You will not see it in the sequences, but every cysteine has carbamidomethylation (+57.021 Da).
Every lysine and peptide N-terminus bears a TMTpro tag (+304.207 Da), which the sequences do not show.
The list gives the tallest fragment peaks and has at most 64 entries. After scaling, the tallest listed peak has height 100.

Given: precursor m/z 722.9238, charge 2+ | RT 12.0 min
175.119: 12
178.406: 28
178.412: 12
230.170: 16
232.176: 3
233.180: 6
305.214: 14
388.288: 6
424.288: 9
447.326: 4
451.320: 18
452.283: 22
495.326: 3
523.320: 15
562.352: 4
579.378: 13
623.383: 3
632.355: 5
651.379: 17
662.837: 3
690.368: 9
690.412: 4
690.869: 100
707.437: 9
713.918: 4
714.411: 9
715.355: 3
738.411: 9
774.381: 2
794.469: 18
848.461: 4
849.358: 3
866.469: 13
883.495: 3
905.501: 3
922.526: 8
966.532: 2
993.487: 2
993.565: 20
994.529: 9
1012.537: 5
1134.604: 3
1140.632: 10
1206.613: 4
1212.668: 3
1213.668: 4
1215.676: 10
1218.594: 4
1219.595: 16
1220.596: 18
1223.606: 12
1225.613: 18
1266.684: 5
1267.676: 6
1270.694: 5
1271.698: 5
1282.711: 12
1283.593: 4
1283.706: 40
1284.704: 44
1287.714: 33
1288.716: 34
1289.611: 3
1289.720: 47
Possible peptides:
1. FAQSQQK - almost certain
Modified residues: only the fixed ones; Molecular formula: C52[13C]14H107N13[15N]4O18; Error: -0.0 ppm; From protein: Malectin (MLEC, Q14165); Location: 132-138; Order not shown by the fragments: none
Explained peaks: 305.214 = intact tag, 424.288 = a1, 451.320 = y1, 452.283 = b1, 495.326 = a2, 523.320 = b2, 562.352 = y2-NH3, 579.378 = y2, 623.383 = a3, 651.379 = b3, 690.412 = y3-NH3, 707.437 = y3, 713.918 = p-H2O^2+, 714.411 = p-NH3^2+, 738.411 = b4, 794.469 = y4, 848.461 = b5-H2O, 866.469 = b5, 905.501 = y5-NH3, 922.526 = y5, 966.532 = a6, 993.565 = y6, 994.529 = b6

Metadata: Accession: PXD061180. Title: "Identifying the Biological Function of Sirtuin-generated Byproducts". The sample was prepared from Homo sapiens. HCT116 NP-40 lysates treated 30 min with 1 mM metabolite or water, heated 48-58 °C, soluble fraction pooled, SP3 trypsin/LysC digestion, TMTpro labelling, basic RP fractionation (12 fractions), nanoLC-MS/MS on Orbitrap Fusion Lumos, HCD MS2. The sample: strain: HCT116; material: cell lysate; extract: soluble fraction after 48-58 °C heat gradient; multiplexed treatments: water control, O-acetyl-ADP-ribose, ADP-ribose, nicotinamide, NAD, AMP (1 mM each). Proteolytic enzyme: trypsin. Fragmentation was carried out by HCD, with Orbitrap Fusion Lumos as the instrument.